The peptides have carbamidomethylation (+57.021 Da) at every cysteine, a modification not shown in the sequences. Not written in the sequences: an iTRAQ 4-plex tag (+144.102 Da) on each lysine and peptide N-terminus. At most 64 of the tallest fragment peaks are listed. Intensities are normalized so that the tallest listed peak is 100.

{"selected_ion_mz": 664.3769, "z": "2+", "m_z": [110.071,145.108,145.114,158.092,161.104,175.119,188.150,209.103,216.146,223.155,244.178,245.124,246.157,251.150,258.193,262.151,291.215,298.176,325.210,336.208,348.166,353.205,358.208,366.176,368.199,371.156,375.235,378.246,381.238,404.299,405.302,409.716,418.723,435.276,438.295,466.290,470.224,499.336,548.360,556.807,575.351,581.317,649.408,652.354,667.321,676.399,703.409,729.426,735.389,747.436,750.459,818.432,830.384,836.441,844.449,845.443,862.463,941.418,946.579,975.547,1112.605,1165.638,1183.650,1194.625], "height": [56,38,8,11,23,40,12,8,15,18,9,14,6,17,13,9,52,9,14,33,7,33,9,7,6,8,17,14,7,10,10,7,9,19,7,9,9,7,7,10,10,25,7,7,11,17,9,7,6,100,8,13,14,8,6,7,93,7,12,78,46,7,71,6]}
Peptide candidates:
#1 AHLDATTVLSR | very high
Formula: C54[13C]3H98N17[15N]O18
Theoretical neutral mass: 1326.7377 Da
Error: +1.1 ppm
Bonds covered: 9 of 10
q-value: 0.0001
Protein match: ATP synthase F(1) complex catalytic subunit beta, mitochondrial (Atp5f1b, P56480)
Termini: one end was not made by the enzyme
Residues the ladder does not order: T7-V8
Labelled peaks: 175.119 y1 | 262.151 y2 | 375.235 y3 | 575.351 y5 | 676.399 y6 | 747.436 y7 | 862.463 y8 | 975.547 y9 | 1112.605 y10 | 556.807 y10^2 | 216.146 b1 | 353.205 b2 | 466.290 b3 | 581.317 b4 | 652.354 b5 | 158.092 y1-17 | 245.124 y2-17 | 358.208 y3-17 | 729.426 y7-18 | 844.449 y8-18 | 845.443 y8-17 | 735.389 b6-18 | 368.199 b6-18^2 | 836.441 b7-18 | 418.723 b7-18^2 | 188.150 a1 | 325.210 a2 | 438.295 a3 | 223.155 internal HL-28 | 251.150 internal HL | 366.176 internal HLD | 110.071 imm(H) | 145.108 cleaved tag

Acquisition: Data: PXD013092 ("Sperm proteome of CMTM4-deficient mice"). The biological source of the sample is Mus musculus. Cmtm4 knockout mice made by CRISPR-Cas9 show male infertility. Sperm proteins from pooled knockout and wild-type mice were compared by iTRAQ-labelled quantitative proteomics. Recorded for this sample: material: sperm; itraq mix: Cmtm4 knockout and wild type. Digested with trypsin. Acquisition instrument: Q Exactive.